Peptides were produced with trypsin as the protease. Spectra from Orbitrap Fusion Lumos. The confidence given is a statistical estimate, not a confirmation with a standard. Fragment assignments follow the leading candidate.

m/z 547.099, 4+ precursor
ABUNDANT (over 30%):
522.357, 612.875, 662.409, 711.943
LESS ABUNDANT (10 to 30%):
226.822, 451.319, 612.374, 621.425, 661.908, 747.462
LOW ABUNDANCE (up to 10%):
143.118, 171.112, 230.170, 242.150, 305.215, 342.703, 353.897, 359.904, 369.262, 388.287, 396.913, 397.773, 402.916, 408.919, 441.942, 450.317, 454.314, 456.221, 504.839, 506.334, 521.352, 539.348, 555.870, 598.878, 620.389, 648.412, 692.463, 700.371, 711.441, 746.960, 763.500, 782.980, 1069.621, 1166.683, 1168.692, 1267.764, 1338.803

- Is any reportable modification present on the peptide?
  Yes, modified as follows: a TMTpro tag on the N-terminus, a TMTpro tag on K1 and a TMTpro tag on K13.

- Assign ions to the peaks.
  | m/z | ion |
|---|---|
| 451.319 | y1 +K(+304.21) |
| 522.357 | y2 +A |
| 621.425 | y3 +V |
| 692.463 | y4 +A |
| 763.500 | y5 +A |
| 369.262 | b1^2+ +(+304.21)-K(+304.21) |
| 397.773 | b2^2+ +G |
| 454.314 | b3^2+ +L |
| 504.839 | b4^2+ +T |
| 612.875 | b6^2+ +SE |
| 662.409 | b7^2+ +V |
| 711.943 | b8^2+ +V |
| 747.462 | b9^2+ +A |
| 782.980 | b10^2+ +A |
| 539.348 | b5-18^2+ |
| 143.118 | int(GL-28) |
| 171.112 | int(GL) |
| 242.150 | int(VAA) |
| 305.215 | whole tag |

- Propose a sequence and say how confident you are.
  (+304.21)-K(+304.21)GLTSEVVAAVAK(+304.21) - 0.99

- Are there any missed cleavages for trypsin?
  The number of missed sites is 1: after K1.

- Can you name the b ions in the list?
  b1, b2, b3, b4, b6, b7, b8, b9 and b10.

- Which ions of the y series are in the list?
  y1, y2, y3, y4 and y5.

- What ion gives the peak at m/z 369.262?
  The ion observed at m/z 369.262 is b1^2+. It represents the first residue (K), charge 2+.